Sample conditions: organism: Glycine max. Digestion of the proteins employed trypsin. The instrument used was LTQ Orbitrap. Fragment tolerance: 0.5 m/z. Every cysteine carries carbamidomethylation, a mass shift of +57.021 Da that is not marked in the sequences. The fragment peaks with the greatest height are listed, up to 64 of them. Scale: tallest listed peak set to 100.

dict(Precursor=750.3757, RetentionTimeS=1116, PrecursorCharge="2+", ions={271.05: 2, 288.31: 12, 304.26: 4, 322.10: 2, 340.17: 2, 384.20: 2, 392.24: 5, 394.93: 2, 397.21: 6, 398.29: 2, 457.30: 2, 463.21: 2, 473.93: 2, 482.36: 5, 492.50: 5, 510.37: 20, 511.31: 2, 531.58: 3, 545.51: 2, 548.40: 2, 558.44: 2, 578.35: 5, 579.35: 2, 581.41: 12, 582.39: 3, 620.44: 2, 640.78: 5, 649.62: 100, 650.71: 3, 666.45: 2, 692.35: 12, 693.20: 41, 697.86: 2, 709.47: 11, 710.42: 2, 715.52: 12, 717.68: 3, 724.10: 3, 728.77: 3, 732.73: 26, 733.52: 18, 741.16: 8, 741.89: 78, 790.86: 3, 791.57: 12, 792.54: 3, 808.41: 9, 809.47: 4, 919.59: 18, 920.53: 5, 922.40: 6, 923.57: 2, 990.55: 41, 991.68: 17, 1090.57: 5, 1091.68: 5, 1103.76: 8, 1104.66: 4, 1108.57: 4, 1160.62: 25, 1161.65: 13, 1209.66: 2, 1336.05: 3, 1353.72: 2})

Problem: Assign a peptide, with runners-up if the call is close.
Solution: DSHGIAQVNSVTGSK
Estimated confidence: high

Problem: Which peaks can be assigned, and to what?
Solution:
649.62 y13++
693.20 y14++
990.55 y10
1160.62 y12
510.37 b5
919.59 y9
991.68 y10 iso1
1161.65 y12 iso1
692.35 y7 or b7-NH3
581.41 b6
791.57 y8
709.47 b7
808.41 b8
1103.76 y11
397.21 b4
922.40 b9
1090.57 b11-H2O
392.24 y4
578.35 y6
482.36 a5
920.53 y9 iso1
1108.57 b11
809.47 b8 iso1
1104.66 y11 iso1
792.54 y8 iso1
582.39 b6 iso1
340.17 b3
511.31 b5 iso1
710.42 b7 iso1
1353.72 b14
1209.66 b12
322.10 b3-H2O
579.35 y6 iso1
923.57 b9 iso1
398.29 b4 iso1

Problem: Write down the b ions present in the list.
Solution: b3, b4, b5, b6, b7, b8, b9, b11, b12 and b14.

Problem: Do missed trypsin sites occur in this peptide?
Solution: None present.